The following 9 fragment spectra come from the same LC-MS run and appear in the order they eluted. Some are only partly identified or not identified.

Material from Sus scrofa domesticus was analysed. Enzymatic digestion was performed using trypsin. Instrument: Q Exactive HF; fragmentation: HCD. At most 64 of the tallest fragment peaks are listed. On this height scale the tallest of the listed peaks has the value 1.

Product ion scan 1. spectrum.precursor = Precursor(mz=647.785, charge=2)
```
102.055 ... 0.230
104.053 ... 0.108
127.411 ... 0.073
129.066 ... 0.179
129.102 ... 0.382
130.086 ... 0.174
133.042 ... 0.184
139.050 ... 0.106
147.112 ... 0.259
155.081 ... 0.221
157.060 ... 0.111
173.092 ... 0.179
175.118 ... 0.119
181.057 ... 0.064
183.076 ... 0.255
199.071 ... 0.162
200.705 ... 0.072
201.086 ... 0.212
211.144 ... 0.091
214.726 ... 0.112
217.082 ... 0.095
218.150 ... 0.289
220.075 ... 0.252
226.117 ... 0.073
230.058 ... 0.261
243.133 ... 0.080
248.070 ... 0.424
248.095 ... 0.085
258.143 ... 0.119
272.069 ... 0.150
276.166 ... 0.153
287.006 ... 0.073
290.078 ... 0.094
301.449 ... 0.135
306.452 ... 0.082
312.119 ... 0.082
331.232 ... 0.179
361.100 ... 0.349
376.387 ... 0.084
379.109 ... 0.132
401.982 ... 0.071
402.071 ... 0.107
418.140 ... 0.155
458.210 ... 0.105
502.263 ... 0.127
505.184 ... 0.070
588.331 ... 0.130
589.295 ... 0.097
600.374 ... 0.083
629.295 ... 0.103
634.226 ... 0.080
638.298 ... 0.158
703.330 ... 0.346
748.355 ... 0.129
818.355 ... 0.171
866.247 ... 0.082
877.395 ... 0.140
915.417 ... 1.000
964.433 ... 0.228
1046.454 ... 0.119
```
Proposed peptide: EAESEC[Carbamidomethyl]EQLAK isolated at M+1
Confidence: near certain
Share of listed intensity explained: 32%
From protein: Nuclear mitotic apparatus protein 1 (NUMA1, A0A0B8RSH5)
Protein's organism: Sus scrofa
Order not shown by the fragments: E1-A2, E7-Q8
Ion assignments: a1 102.055; y1-18 129.102; y1-17 130.086; C(cam) immonium 133.042; y1 147.112; a2 173.092; b2-18 183.076; b2 201.086; y2 218.150; b3-18 312.119; y3 331.232; C[Carbamidomethyl]EQ internal 418.140; y5 588.331; y6 748.355; y7 877.395; y8 964.433

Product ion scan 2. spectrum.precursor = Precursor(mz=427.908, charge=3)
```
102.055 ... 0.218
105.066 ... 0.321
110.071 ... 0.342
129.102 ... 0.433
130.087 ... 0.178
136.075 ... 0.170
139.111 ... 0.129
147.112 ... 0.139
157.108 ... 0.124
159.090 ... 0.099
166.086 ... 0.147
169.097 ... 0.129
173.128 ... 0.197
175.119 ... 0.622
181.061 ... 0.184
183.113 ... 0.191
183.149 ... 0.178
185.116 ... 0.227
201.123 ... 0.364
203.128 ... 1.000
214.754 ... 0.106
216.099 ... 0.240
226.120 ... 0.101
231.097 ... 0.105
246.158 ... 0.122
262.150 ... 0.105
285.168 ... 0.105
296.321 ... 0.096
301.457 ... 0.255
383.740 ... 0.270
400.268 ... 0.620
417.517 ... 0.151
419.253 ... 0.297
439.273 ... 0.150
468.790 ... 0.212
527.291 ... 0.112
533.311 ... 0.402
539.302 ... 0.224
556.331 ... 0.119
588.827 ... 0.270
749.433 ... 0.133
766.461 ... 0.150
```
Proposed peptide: SQEVAPLPQRR isolated at M+1
Confidence: near certain
Share of listed intensity explained: 34%
Order not shown by the fragments: S1-Q2, P6-L7, P8-R10
Ion assignments: E immonium 102.055; y1-18 157.108; y1 175.119; b2 216.099; y6^2 383.740; y7^2 419.253; y8^2 468.790; y9^2 533.311; y4-17 539.302; y4 556.331; y10-17^2 588.827; y6-17 749.433; y6 766.461

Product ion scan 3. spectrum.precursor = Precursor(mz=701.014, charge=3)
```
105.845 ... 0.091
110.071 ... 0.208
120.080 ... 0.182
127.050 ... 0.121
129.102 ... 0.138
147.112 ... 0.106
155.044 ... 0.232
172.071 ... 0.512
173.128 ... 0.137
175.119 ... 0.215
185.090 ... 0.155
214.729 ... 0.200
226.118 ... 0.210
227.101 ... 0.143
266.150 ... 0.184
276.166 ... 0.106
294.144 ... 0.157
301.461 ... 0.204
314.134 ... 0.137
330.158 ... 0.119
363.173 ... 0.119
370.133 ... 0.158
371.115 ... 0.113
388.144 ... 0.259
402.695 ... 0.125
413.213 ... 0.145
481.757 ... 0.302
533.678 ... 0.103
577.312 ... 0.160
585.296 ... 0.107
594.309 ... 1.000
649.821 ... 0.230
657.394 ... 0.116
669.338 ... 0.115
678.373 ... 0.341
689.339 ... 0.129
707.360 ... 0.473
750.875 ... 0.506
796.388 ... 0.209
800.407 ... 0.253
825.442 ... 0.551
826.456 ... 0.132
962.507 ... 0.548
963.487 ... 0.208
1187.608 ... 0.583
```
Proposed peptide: GNTDIVSPEPQHFTTTVTR isolated at M+1
Confidence: near certain
Share of listed intensity explained: 71%
Order not shown by the fragments: G1-N2, T3-D4, P8-E9, P10-Q11, T14-V17
Ion assignments: H immonium 110.071; F immonium 120.080; b2-17 155.044; b2 172.071; y1 175.119; SP internal 185.090; PQ internal 226.118; PE internal 227.101; y2 276.166; SPE internal 314.134; b4-18 370.133; b4-17 371.115; b4 388.144; y8^2 481.757; y10-18^2 585.296; y10^2 594.309; y11-18^2 649.821; y6 678.373; y12^2 707.360; y13^2 750.875; y14^2 800.407; y7 825.442; y8 962.507; y10 1187.608

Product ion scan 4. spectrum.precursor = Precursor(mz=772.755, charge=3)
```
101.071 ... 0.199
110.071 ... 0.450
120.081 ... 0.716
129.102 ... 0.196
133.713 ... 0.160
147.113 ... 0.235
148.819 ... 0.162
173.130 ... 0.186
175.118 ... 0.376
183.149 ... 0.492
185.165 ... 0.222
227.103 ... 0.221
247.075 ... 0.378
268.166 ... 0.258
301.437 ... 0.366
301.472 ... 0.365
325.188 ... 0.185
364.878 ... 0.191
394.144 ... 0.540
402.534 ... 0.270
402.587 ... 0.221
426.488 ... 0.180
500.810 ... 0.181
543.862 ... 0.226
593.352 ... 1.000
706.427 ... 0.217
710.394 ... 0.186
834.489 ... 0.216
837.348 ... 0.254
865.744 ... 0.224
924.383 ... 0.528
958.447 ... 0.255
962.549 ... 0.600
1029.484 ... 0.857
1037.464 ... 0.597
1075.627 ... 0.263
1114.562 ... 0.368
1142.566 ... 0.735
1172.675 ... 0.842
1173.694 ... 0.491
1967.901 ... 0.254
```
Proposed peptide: RAPTC[Carbamidomethyl]SLDGALPLGAQIPALHR isolated at M+2
Confidence: very likely
Share of listed intensity explained: 45%
From protein: Formin homology 2 domain containing 1 (FHOD1, A0A8W4F971)
Protein's organism: Sus scrofa
Order not shown by the fragments: R1-G9, G14-A15, P18-H21
Ion assignments: Q immonium 101.071; H immonium 110.071; y1 175.118; PLG internal 268.166; y5 593.352; y6 706.427; y7 834.489; b9 958.447; y9 962.549; b10 1029.484; y10 1075.627; a11 1114.562; b11 1142.566; y11 1172.675

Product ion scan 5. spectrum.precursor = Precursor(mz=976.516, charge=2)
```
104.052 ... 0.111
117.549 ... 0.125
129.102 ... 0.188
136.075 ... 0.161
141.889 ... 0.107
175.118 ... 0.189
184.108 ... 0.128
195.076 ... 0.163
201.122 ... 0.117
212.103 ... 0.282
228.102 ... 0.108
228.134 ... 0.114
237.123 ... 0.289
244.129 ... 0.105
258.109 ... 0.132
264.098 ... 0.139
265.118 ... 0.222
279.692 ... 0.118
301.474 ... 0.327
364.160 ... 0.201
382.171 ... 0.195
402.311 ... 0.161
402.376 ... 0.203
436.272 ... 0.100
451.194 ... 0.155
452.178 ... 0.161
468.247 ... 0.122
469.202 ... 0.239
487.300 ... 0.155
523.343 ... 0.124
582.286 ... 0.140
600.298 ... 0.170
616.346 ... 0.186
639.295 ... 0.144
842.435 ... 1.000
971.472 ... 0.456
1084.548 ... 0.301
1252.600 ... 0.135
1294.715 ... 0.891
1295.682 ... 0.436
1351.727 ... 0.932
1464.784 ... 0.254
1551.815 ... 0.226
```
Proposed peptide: NPSTSLGPLLEPEEVVNR isolated at M+1
Confidence: near certain
Share of listed intensity explained: 59%
Order not shown by the fragments: N1-P2, S3-T4, P8-L9, P12-E13, V15-N17
Ion assignments: y1 175.118; a2 184.108; b2-17 195.076; SL internal 201.122; b2 212.103; b4-18 382.171; b5-18 469.202; y4 487.300; b6-18 582.286; b6 600.298; y5 616.346; y7 842.435; y8 971.472; y9 1084.548; y11 1294.715; y12 1351.727; y13 1464.784; y14 1551.815

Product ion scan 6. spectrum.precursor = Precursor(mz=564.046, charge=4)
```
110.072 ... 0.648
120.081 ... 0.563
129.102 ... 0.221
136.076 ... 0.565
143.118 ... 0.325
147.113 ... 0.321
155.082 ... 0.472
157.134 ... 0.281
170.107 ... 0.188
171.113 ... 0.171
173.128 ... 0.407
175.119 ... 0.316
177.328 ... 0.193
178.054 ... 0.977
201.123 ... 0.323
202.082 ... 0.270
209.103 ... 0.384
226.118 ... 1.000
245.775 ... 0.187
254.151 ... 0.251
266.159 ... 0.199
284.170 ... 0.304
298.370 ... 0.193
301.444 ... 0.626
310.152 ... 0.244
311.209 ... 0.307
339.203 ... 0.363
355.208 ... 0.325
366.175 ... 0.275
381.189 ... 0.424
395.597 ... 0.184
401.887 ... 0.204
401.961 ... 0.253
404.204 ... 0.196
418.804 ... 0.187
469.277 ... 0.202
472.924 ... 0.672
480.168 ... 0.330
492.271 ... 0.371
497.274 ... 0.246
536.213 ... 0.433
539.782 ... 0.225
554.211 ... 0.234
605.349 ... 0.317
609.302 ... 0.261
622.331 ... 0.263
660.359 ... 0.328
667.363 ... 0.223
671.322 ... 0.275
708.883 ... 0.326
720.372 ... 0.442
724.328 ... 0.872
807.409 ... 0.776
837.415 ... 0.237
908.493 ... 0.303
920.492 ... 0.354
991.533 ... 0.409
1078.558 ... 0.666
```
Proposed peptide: AVGH[Oxidation]LDDLPGALSALSDLHAHK
Confidence: likely
Ion assignments: H immonium 110.072; y1-18 129.102; a2 143.118; y1 147.113; PG internal 155.082; b2 171.113; LS-28 internal 173.128; LS internal 201.123; HA internal 209.103; PGA internal 226.118; y2-18 266.159; y2 284.170; VGH[Oxidation] internal 310.152; LPGA internal 339.203; y3 355.208; DLH internal 366.175; b4 381.189; y7^2 404.204; y14^3 472.924; y4 492.271; PGALSA internal 497.274; y10^2 539.782; y5 605.349; b6 609.302; y13^2 660.359; y14^2 708.883; y6 720.372; b7 724.328; y7 807.409; b8 837.415; y8 920.492; y9 991.533; y10 1078.558

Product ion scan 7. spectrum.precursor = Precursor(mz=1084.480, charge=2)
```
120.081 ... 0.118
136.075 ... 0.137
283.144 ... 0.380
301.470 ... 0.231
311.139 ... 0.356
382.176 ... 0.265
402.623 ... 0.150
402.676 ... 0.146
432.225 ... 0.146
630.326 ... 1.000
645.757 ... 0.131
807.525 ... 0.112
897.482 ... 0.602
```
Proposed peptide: YFAYDC[Carbamidomethyl]ESSFPGIPTGPMK isolated at M+1
Confidence: very likely
Share of listed intensity explained: 80%
Order not shown by the fragments: Y1-F2, Y4-F10, P11-I13, P14-T15, G16-K19
Ion assignments: F immonium 120.081; Y immonium 136.075; a2 283.144; b2 311.139; b3 382.176; y4 432.225; y6 630.326; y9 897.482

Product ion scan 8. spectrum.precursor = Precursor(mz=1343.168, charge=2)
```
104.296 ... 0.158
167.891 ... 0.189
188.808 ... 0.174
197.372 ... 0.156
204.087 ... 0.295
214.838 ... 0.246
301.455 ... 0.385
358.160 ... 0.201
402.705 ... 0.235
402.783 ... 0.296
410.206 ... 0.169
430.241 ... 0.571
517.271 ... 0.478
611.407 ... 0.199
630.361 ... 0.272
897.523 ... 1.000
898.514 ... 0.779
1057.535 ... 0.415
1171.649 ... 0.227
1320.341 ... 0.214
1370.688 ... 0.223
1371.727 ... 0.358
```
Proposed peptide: ELDLGSN[Deamidated]GLGDAGIAELC[Carbamidomethyl]PGLLSPASR isolated at M+2
Confidence: very likely
Share of listed intensity explained: 44%
Order not shown by the fragments: E1-D3, L4-I14, A15-L17, P19-L21, P24-R27
Ion assignments: b3 358.160; y4 430.241; y5 517.271; y6 630.361; y9 897.523; y10 1057.535; y13 1370.688

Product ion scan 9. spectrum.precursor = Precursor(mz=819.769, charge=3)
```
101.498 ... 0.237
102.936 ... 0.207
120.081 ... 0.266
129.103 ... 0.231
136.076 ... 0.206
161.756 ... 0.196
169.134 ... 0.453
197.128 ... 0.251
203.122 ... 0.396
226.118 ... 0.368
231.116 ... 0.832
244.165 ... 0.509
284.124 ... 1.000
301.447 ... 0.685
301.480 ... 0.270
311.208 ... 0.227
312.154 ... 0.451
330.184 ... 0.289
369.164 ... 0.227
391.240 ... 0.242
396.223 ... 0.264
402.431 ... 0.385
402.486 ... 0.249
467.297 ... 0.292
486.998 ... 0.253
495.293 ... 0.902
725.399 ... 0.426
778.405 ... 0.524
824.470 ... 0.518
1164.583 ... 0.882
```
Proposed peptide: MVVPGALGVPADLAPVDVEFSFPK isolated at M+2
Confidence: very likely
Share of listed intensity explained: 60%
Order not shown by the fragments: M1-V2, P4-G8, P10-A14, P15-F22, P23-K24
Ion assignments: F immonium 120.081; y1-18 129.103; a2 203.122; PGA internal 226.118; b2 231.116; y2 244.165; PAD internal 284.124; PVD internal 312.154; b3 330.184; PGALG internal 396.223; PGALGV internal 495.293; b8 725.399; b9 824.470; y10 1164.583